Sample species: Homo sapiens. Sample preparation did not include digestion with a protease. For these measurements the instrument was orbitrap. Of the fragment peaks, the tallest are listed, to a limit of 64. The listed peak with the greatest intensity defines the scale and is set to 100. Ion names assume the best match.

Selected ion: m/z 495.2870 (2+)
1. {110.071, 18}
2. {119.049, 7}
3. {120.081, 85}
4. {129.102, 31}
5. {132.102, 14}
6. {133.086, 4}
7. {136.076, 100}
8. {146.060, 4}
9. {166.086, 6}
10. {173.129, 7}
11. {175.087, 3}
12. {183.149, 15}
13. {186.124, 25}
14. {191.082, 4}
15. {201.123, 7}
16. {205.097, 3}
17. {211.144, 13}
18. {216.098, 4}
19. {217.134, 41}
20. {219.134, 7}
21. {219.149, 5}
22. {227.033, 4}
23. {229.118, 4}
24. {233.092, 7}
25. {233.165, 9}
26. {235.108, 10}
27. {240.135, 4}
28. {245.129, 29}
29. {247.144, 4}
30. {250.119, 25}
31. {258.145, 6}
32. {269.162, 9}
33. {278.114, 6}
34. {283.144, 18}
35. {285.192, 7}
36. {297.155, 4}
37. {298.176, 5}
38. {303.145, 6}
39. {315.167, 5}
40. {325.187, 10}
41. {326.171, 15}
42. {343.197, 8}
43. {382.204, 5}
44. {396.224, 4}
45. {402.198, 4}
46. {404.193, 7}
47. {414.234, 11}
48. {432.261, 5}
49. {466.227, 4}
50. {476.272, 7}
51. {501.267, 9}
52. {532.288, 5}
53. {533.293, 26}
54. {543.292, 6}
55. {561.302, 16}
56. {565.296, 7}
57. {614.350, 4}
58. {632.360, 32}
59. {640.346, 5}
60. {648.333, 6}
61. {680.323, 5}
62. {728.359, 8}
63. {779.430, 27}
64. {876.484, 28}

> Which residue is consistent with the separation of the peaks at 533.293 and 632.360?
Measured gap 99.067 versus residue mass 99.068: a match to valine (V).

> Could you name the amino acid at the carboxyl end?
That is leucine or isoleucine (L/I).

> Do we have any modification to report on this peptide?
No modification to report.

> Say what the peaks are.
120.081 [Imm-F]; 132.102 [y1+]; 183.149 [a2+]; 201.123 [y2-H2O+]; 211.144 [b2+]; 219.134 [y2+]; 258.145 [y5-H2O++]; 285.192 [internal VGK]; 297.155 [internal GKE-H2O]; 315.167 [internal GKE]; 402.198 [internal GKES]; 414.234 [internal VGKE]; 432.261 [internal FVGK]; 476.272 [y4+]; 533.293 [y5+]; 614.350 [y6-H2O+]; 632.360 [y6+]; 779.430 [y7+]; 876.484 [y8+]

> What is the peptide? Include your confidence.
LPFVGKESI - 90%; alternatively LPFVGEKVT - 5%